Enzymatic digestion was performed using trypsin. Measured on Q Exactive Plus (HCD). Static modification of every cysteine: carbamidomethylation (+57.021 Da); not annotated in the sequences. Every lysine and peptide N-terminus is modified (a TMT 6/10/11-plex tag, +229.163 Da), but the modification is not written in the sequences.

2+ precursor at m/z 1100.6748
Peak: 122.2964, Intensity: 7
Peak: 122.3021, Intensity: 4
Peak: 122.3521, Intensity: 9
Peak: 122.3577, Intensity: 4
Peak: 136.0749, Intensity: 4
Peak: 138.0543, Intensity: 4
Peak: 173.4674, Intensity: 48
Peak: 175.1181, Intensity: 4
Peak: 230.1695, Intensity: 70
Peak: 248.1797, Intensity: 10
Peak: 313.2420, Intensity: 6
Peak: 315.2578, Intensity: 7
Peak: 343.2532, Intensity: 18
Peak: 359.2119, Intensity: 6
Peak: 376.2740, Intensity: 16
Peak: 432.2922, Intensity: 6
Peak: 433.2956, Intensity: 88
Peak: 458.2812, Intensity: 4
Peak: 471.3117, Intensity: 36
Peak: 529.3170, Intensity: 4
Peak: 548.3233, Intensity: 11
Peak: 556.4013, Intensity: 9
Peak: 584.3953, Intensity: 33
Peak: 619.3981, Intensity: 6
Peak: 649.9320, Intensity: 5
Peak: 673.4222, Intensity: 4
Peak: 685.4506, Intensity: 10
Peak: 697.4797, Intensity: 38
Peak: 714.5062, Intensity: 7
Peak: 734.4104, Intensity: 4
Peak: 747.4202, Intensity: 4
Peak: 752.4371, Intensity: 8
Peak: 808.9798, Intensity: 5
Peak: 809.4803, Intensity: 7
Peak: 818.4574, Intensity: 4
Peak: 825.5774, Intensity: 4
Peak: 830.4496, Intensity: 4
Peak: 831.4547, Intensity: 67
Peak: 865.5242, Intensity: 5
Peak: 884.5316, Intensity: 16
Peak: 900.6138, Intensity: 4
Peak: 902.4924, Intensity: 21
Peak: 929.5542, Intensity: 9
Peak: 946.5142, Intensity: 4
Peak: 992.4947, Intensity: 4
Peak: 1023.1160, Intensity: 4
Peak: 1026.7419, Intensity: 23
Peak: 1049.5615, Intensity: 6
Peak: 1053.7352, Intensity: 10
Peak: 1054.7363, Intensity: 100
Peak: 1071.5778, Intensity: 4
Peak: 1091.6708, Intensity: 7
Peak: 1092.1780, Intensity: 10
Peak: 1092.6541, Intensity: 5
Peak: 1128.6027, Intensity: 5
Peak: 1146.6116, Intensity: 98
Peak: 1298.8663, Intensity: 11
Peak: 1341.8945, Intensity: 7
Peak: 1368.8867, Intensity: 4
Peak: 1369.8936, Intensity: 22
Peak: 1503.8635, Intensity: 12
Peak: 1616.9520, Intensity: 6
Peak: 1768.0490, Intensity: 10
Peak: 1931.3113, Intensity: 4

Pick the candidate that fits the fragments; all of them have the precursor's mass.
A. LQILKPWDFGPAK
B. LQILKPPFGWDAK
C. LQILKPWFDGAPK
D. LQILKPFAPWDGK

(D)
Matched b and y ions stand at 14 for A, 14 for B, 14 for C and 24 for D.

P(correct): 99%
Peak identities:
1054.7363,b5
1146.6116,y8
433.2956,y2
230.1695,whole tag
831.4547,y5
697.4797,b4
471.3117,b2
584.3953,b3
1026.7419,a5
1369.8936,b8
902.4924,y6
343.2532,b1
376.2740,y1
884.5316,b11^2+
1503.8635,y9
548.3233,y3
1298.8663,b7
685.4506,b8^2+
1092.1780,p-H2O^2+ isotope
1768.0490,b11
556.4013,a3
929.5542,y12^2+
752.4371,y9^2+
315.2578,a1
809.4803,y10^2+ isotope
1091.6708,p-H2O^2+
1341.8945,a8
1616.9520,y10
1049.5615,y7
1128.6027,y8-H2O
808.9798,y10^2+
865.5242,y11^2+
649.9320,b7^2+
673.4222,internal KPFA